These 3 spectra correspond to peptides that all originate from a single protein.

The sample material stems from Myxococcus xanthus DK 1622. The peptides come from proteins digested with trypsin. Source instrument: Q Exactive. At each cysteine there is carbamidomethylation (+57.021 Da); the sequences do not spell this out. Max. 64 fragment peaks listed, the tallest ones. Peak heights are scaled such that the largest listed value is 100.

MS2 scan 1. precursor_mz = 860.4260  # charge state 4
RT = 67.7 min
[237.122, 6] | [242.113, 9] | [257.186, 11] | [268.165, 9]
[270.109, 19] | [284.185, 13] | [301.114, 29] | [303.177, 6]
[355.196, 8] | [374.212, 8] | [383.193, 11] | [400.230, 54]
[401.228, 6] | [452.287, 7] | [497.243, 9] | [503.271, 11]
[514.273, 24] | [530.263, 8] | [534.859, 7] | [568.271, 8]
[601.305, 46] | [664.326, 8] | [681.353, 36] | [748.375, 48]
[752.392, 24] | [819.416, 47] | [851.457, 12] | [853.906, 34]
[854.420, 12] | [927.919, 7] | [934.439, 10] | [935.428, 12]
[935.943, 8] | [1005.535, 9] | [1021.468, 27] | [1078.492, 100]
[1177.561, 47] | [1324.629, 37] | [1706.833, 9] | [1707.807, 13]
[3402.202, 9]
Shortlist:
  ANDPVALAVTASSLGTTYPDGLFVGSDAFSNPQR	99%
Matched peaks: 303.177 -> y2+, 400.230 -> y3+, 514.273 -> y4+, 601.305 -> y5+, 748.375 -> y6+, 819.416 -> y7+, 934.439 -> y8+, 1021.468 -> y9+, 1078.492 -> y10+, 1177.561 -> y11+, 1324.629 -> y12+, 1706.833 -> y16+, 853.906 -> y16++, 301.114 -> b3+, 568.271 -> b6+, 681.353 -> b7+, 752.392 -> b8+, 851.457 -> b9+, 664.326 -> b7-NH3+, 1005.535 -> b11-H2O+, 268.165 -> int. PVA, 270.109 -> int. PDG, 383.193 -> int. DPVA, 452.287 -> int. PVALA, 530.263 -> int. PDGLF

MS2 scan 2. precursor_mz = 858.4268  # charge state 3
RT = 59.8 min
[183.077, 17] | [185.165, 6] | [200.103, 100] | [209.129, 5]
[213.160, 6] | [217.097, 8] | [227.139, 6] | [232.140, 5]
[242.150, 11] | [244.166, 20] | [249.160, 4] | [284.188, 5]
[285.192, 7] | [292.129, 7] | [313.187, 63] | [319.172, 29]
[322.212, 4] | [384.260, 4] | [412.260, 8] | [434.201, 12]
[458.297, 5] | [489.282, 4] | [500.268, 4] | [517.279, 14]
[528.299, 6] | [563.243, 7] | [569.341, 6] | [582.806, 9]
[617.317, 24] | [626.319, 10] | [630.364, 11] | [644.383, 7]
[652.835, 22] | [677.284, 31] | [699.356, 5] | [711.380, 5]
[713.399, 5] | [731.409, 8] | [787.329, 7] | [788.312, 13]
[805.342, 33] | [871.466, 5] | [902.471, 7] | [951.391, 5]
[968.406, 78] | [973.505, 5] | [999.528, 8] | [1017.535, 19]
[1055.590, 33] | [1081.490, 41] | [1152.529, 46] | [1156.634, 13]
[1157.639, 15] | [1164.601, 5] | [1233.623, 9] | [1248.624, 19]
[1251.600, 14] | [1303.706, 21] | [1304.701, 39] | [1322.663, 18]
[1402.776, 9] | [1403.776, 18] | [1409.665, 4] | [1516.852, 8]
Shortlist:
  IGAAGFLTGTQFSAVALYQNEDSGR	99%
Matched peaks: 232.140 -> y2+, 319.172 -> y3+, 434.201 -> y4+, 563.243 -> y5+, 677.284 -> y6+, 805.342 -> y7+, 968.406 -> y8+, 1081.490 -> y9+, 1152.529 -> y10+, 1251.600 -> y11+, 1409.665 -> y13+, 242.150 -> b3+, 313.187 -> b4+, 517.279 -> b6+, 630.364 -> b7+, 731.409 -> b8+, 1017.535 -> b11+, 1164.601 -> b12+, 1322.663 -> b14+, 787.329 -> y7-H2O+, 788.312 -> y7-NH3+, 713.399 -> b8-H2O+, 871.466 -> b10-H2O+, 999.528 -> b11-H2O+, 1233.623 -> b13-H2O+, 285.192 -> a4+, 489.282 -> a6+, 200.103 -> int. GAA, 292.129 -> int. YQ

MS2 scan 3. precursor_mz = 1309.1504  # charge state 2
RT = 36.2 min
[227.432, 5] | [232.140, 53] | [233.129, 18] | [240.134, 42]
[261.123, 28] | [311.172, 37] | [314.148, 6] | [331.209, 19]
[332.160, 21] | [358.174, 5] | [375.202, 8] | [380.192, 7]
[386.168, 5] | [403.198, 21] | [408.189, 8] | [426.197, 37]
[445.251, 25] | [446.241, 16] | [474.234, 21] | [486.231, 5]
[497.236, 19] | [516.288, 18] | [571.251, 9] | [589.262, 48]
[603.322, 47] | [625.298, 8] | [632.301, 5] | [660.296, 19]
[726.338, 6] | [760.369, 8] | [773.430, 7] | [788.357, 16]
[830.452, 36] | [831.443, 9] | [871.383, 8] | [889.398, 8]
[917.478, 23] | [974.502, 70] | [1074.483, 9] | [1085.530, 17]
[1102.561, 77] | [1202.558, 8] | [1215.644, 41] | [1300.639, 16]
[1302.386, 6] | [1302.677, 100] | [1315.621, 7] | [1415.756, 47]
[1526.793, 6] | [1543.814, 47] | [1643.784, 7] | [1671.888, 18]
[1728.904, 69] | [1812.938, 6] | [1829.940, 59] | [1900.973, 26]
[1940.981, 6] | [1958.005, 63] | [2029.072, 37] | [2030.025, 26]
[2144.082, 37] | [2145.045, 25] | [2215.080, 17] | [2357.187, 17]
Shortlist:
  YPAAADAGATGQQLSIQGSGGLSANVGR	99%
Matched peaks: 232.140 -> y2+, 331.209 -> y3+, 445.251 -> y4+, 516.288 -> y5+, 603.322 -> y6+, 773.430 -> y8+, 830.452 -> y9+, 917.478 -> y10+, 974.502 -> y11+, 1102.561 -> y12+, 1215.644 -> y13+, 1302.677 -> y14+, 1415.756 -> y15+, 1543.814 -> y16+, 1671.888 -> y17+, 1728.904 -> y18+, 1829.940 -> y19+, 1900.973 -> y20+, 1958.005 -> y21+, 2029.072 -> y22+, 2144.082 -> y23+, 2215.080 -> y24+, 2357.187 -> y26+, 261.123 -> b2+, 332.160 -> b3+, 403.198 -> b4+, 474.234 -> b5+, 589.262 -> b6+, 660.296 -> b7+, 788.357 -> b9+, 889.398 -> b10+, 1074.483 -> b12+, 1202.558 -> b13+, 1315.621 -> b14+, 1643.784 -> b17+, 1085.530 -> y12-NH3+, 1526.793 -> y16-NH3+, 1812.938 -> y19-NH3+, 1940.981 -> y21-NH3+, 314.148 -> b3-H2O+, 571.251 -> b6-H2O+, 871.383 -> b10-H2O+, 233.129 -> a2+, 375.202 -> a4+, 446.241 -> a5+, 632.301 -> a7+, 1300.639 -> p-NH3++, 240.134 -> int. PAA, 311.172 -> int. PAAA, 358.174 -> int. ATGQ, 426.197 -> int. PAAAD, 497.236 -> int. PAAADA

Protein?
Phytase (MXAN_5326, Q1D1J7).

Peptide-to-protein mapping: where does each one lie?
IGAAGFLTGTQFSAVALYQNEDSGR (133-157), YPAAADAGATGQQLSIQGSGGLSANVGR (219-246), ANDPVALAVTASSLGTTYPDGLFVGSDAFSNPQR (295-328).

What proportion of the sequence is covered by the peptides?
Out of 416 residues, 87; that is 21%.